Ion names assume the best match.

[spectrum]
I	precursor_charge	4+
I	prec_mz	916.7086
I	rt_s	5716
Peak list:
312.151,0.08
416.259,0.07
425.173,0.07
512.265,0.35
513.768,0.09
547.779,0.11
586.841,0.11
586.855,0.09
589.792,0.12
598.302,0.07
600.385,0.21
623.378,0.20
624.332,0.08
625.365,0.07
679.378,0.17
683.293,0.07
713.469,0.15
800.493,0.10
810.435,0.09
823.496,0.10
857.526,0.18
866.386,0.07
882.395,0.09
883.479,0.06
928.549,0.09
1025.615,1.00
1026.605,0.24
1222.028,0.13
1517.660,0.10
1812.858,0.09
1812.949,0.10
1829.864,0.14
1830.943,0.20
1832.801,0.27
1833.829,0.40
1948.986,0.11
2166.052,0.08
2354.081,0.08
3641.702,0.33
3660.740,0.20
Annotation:
ion	m/z
y3	416.259
y5	600.385
y6	713.469
y7	800.493
y8	857.526
y9	928.549
y10	1025.615
y11++	586.841
y13++	679.378
y15++	810.435
y18	1948.986
y20	2166.052
y22	2354.081
b6	623.378
b8	823.496
Rank 1: VVPVDLSLGAGNTSTSGC(cam)EAEDFANFPAGSIALIQR
Confidence in the match: fairly confident
Runners-up: nothing close
Modified residues: carbamidomethylation on C18
Matched intensity: 43%
Bond coverage: 15 of 35
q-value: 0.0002
Measured neutral mass: 3662.805 Da

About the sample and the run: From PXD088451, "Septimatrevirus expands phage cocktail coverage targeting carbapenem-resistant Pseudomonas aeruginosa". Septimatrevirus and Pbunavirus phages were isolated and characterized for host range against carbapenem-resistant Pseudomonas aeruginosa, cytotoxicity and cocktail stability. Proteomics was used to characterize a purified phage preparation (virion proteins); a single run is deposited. The enzyme used for digestion was trypsin. These spectra were measured on timsTOF HT.